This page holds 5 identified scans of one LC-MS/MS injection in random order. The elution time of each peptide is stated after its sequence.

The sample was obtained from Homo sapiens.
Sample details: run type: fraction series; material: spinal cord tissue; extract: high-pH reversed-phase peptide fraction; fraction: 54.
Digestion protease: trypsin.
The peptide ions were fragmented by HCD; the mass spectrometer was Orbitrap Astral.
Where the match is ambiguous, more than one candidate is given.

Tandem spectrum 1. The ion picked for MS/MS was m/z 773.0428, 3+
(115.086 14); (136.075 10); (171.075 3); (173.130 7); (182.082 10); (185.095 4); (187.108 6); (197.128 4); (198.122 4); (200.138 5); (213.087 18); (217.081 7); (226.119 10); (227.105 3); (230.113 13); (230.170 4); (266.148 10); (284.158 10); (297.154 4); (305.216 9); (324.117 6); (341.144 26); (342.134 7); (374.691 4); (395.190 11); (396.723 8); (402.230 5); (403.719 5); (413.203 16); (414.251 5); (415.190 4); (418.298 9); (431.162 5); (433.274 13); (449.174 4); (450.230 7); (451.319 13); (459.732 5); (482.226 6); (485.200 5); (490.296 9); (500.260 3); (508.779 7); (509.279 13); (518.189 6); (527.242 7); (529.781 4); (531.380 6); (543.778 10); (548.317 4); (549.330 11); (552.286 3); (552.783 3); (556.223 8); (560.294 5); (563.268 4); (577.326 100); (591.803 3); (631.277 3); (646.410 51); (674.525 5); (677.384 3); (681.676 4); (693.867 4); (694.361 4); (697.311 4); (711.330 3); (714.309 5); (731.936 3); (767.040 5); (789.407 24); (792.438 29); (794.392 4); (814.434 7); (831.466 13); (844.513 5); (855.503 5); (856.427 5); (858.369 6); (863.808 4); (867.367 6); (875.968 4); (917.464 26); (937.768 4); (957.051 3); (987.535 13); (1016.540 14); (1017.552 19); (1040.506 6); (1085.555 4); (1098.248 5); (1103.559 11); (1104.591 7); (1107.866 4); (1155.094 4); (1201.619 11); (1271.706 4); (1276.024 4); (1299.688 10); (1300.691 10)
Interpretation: [TMTpro]-QGSPDQVSPVSEMTSTSLY (prob. 0.99)
Identified fragments: immonium Y (136.075); y1 (182.082); int VSP-H2O (266.148); int VSP (284.158); intact tag (305.216); int PDQ (341.144); int PVSE (413.203); b1 (433.274); int SEMT (449.174); b2 (490.296); a3 (549.330); b3 (577.326); precursor-H2O^3+ (767.040); b5 (789.407); b6 (917.464); b7 (1016.540); b8-H2O (1085.555); b8 (1103.559); b10 (1299.688); b10 13C (1300.691)
Elution time: 10.8 minutes

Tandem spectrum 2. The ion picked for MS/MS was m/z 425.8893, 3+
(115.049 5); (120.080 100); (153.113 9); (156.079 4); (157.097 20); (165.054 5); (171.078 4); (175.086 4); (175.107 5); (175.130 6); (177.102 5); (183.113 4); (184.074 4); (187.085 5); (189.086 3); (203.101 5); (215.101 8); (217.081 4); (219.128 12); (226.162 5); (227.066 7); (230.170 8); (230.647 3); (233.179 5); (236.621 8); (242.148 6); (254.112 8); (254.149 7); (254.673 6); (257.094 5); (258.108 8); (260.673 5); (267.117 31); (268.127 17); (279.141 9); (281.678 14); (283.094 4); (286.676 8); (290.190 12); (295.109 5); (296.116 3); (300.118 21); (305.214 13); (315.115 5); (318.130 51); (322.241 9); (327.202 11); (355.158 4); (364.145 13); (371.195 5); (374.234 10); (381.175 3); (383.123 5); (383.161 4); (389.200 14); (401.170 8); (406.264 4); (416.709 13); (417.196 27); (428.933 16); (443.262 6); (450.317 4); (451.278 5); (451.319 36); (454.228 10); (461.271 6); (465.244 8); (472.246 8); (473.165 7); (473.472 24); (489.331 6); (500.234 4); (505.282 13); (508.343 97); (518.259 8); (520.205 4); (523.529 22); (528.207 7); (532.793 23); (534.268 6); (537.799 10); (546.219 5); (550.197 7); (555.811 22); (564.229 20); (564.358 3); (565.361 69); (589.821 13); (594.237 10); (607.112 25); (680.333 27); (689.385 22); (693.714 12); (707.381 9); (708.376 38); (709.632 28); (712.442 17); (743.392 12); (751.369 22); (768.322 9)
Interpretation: TTDVM[Oxidation]FGGK[TMTpro] (prob. 0.99)
Identified fragments: immonium F (120.080); a2 (175.107); b2 (203.101); y1^2+ (226.162); y2^2+ (254.673); b3-H2O (300.118); intact tag (305.214); b3 (318.130); a4 (389.200); b4 (417.196); y1 (451.319); b5-CH4SO (500.234); y2 (508.343); b5-H2O (546.219); b5 (564.229); y3 (565.361); y4 (712.442); b7 (768.322)
Elution time: 2.6 minutes

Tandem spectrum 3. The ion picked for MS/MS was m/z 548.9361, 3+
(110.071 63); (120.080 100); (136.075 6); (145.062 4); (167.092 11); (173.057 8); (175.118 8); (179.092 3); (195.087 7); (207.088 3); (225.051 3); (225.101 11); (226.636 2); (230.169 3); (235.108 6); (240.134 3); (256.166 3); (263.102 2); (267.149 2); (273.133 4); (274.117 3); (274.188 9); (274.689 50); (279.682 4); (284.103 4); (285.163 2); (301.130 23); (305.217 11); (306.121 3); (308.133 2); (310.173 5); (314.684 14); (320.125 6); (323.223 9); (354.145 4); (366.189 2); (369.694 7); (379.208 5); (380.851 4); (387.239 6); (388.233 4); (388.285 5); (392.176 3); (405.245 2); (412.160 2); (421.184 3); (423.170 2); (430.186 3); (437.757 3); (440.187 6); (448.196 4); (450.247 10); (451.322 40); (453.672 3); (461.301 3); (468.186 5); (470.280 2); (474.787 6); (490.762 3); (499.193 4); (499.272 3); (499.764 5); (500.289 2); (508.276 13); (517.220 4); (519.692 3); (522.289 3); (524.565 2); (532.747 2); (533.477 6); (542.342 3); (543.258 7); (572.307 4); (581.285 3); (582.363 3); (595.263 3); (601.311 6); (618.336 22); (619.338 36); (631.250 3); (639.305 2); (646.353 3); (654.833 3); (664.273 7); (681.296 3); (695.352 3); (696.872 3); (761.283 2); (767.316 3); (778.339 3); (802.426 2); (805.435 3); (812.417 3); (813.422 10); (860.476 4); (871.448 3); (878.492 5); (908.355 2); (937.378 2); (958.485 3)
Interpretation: GDFFYHSENPK[TMTpro] (prob. 0.98)
Identified fragments: immonium H (110.071); immonium F (120.080); immonium Y (136.075); a2 (145.062); b2 (173.057); int HS-H2O (207.088); int HS (225.101); int DF-CO (235.108); int DF (263.102); int YH-CO (273.133); y2^2+ (274.689); int YH (301.130); intact tag (305.217); b3 (320.125); int HSE (354.145); int FYH (448.196); y1 (451.322); int HSEN (468.186); y6-H2O^2+ (499.272); y6-NH3^2+ (499.764); y6^2+ (508.276); precursor-NH3^3+ (543.258); y8-NH3^2+ (654.833); b6 (767.316); y5-H2O (860.476); y5 (878.492)
Elution time: 2.8 minutes

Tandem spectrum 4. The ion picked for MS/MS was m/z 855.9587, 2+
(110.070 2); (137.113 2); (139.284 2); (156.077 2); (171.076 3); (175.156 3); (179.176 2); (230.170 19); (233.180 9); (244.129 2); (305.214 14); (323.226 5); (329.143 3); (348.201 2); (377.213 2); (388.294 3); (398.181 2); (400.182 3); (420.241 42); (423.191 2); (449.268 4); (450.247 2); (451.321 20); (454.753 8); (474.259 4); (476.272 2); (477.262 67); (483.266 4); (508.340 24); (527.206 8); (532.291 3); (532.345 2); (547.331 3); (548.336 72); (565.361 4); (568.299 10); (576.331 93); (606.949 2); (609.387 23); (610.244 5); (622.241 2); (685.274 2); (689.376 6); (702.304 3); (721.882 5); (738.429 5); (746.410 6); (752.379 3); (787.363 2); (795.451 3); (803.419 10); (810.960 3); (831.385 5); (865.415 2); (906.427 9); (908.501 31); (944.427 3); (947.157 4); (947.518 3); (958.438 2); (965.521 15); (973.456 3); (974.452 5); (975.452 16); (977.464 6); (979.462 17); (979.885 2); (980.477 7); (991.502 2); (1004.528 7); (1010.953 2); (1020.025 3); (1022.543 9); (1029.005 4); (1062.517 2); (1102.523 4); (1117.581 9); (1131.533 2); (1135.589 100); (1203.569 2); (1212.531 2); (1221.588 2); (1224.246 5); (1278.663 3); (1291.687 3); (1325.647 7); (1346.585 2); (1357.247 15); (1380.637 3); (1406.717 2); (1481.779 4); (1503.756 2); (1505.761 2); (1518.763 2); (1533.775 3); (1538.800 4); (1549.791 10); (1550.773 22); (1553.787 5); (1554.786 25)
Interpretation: [TMTpro]-DGVP[Oxidation]GGP[Oxidation]GETGK[TMTpro] (prob. 0.90)
Identified fragments: int P[Oxidation]G (171.076); intact tag (305.214); b1 (420.241); a2 (449.268); y1 (451.321); y6^2+ (454.753); y7-H2O^2+ (474.259); b2 (477.262); y7^2+ (483.266); y2 (508.340); int P[Oxidation]GGP[Oxidation]GE (527.206); a3 (548.336); y9^2+ (568.299); b3 (576.331); y3 (609.387); b4 (689.376); y4 (738.429); y5 (795.451); b6 (803.419); y6 (908.501); y7-H2O (947.518); y7 (965.521); y8-H2O (1004.528); y8 (1022.543); b9 (1102.523); y9-H2O (1117.581); y9 (1135.589); b10 (1203.569); y11 (1291.687)
Elution time: 1.8 minutes

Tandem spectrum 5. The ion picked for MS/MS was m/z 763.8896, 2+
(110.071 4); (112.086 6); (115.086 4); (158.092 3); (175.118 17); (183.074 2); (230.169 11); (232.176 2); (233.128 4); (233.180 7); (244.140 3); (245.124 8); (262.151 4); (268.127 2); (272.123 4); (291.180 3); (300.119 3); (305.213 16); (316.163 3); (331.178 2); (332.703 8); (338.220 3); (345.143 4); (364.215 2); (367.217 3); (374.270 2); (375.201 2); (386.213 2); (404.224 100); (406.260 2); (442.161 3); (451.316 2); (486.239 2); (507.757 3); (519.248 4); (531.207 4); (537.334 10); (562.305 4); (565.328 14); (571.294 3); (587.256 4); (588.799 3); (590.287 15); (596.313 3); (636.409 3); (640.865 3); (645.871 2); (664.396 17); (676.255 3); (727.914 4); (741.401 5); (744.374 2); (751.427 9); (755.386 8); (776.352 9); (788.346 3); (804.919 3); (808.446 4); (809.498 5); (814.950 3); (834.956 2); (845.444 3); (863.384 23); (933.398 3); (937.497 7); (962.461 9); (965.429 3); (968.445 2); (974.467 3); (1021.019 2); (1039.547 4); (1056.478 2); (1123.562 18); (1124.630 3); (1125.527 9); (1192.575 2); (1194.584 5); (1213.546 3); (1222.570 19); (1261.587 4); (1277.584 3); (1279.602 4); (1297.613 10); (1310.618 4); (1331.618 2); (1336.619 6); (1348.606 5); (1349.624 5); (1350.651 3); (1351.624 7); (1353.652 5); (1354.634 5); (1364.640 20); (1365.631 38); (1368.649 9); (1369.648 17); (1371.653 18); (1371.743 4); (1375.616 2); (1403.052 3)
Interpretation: [TMTpro]-PYVSGEADAASR (prob. 0.99)
Identified fragments: immonium R-NH3 (112.086); y1-NH3 (158.092); y1 (175.118); y2-H2O (244.140); y2-NH3 (245.124); y2 (262.151); intact tag (305.213); y3-NH3 (316.163); a1 (374.270); y4-H2O (386.213); y4 (404.224); y5 (519.248); a2 (537.334); b2 (565.328); y6 (590.287); a3 (636.409); b3 (664.396); b4 (751.427); precursor-NH3^2+ (755.386); y8 (776.352); b5 (808.446); y9 (863.384); b6 (937.497); y10 (962.461); b8 (1123.562); y11 (1125.527); b9 (1194.584)
Elution time: 2.3 minutes